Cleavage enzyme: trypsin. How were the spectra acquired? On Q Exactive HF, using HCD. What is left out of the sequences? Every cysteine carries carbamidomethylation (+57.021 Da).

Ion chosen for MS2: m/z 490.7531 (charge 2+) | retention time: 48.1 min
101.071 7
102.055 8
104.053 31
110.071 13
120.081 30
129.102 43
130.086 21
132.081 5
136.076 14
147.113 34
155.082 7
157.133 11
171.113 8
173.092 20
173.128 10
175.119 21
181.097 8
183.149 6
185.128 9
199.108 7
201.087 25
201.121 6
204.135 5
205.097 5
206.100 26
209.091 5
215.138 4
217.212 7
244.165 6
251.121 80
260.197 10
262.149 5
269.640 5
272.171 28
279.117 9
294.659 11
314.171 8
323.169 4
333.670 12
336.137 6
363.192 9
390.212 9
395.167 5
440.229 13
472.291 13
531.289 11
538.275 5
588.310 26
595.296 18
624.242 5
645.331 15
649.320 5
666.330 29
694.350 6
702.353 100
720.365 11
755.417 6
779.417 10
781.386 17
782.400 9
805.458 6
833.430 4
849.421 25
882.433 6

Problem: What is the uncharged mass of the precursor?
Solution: It comes to 979.492 Da, via (m/z − 1.00728) × 2.

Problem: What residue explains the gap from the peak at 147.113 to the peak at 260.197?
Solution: They sit 113.084 apart, and that matches leucine or isoleucine (L/I) (residue mass 113.084).

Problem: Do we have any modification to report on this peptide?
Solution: Negative.

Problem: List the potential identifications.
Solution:
* TPGHACPIK - 99%

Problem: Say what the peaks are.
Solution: 147.113 is y1 | 260.197 is y2 | 294.659 is y5(2+) | 363.192 is y6(2+) | 782.400 is y7 | 440.229 is y8(2+) | 199.108 is b2 | 129.102 is y1-H2O | 130.086 is y1-NH3 | 181.097 is b2-H2O | 171.113 is a2 | 110.071 is Imm-H

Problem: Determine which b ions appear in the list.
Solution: b2.